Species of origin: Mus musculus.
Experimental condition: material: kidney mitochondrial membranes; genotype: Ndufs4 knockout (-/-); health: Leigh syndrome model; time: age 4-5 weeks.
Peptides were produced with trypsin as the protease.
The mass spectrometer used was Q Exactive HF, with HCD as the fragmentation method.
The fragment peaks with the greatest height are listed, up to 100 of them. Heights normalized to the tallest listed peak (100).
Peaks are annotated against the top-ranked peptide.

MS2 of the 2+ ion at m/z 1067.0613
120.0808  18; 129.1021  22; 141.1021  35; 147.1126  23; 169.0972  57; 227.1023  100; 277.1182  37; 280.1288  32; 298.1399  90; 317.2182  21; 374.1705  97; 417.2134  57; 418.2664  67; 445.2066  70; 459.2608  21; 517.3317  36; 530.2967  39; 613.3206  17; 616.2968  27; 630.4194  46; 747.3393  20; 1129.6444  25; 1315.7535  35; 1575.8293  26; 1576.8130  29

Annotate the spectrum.
147.1126,y1
317.2182,y3
418.2664,y4
517.3317,y5
630.4194,y6
1129.6444,y10
1315.7535,y12
1575.8293,y14
169.0972,b2
298.1399,b3
445.2066,b4
129.1021,y1-H2O
280.1288,b3-H2O
141.1021,a2
417.2134,a4
227.1023,int(PE)
277.1182,int(EF)
374.1705,int(PEF)
616.2968,int(PEFIE)
747.3393,int(PEFIEM)
120.0808,Imm-F

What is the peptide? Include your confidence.
- APEFIEMSVEQEILVTGIK, almost certain, 99%

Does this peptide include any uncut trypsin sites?
There are none.

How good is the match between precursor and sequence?
m/z (calc) = 1067.0610; error = +0.3 ppm.